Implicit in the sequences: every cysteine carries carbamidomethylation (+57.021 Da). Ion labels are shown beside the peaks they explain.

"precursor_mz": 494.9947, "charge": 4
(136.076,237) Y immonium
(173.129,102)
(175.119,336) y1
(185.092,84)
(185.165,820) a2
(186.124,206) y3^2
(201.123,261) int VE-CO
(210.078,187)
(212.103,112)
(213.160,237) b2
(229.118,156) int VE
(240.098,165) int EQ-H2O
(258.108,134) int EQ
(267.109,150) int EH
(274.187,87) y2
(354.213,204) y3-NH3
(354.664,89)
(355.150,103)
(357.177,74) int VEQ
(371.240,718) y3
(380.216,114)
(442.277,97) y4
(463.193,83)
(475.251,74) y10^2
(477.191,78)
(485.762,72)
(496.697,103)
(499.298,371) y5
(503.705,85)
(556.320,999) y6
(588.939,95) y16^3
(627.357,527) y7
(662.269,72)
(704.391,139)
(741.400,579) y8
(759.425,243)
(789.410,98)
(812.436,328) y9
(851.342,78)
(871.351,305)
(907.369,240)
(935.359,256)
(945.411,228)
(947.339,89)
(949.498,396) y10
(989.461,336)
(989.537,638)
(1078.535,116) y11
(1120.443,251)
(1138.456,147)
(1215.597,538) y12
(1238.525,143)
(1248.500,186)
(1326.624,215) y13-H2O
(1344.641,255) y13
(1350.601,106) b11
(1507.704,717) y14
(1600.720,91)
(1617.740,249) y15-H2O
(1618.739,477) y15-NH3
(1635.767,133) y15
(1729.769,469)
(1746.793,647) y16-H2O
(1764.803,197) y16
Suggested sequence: IVEQYEHEHANAGGAPVR (confidence 0.99)
PTMs: none; Elemental formula: C85H129N27O28; Error: -0.2 ppm; Backbone bonds with an ion: 16 of 17; Taxon: Candidatus Nitrosocaldus; Neutral mass: 1975.950 Da; Residues whose order the peaks leave open: I1-V2

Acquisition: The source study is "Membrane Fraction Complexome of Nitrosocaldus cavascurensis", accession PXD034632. Organism of origin: Candidatus Nitrosocaldus cavascurensis. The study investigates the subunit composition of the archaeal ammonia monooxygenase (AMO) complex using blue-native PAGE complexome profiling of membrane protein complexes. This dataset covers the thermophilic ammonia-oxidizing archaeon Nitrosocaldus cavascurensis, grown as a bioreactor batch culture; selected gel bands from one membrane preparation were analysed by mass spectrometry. Sample details: material: cell membrane fraction; medium: freshwater medium with 1 mM ammonium chloride and 1 mM pyruvate; setting: bioreactor batch culture at 68 °C, pH 7.0; extract: n-dodecyl-beta-D-maltoside solubilized membrane proteins, blue-native PAGE gel bands. Digested with trypsin. Note that the instrument was Q Exactive HF. The peak lists were processed by MaxQuant, which moves fragments of known charge to their 1+ m/z.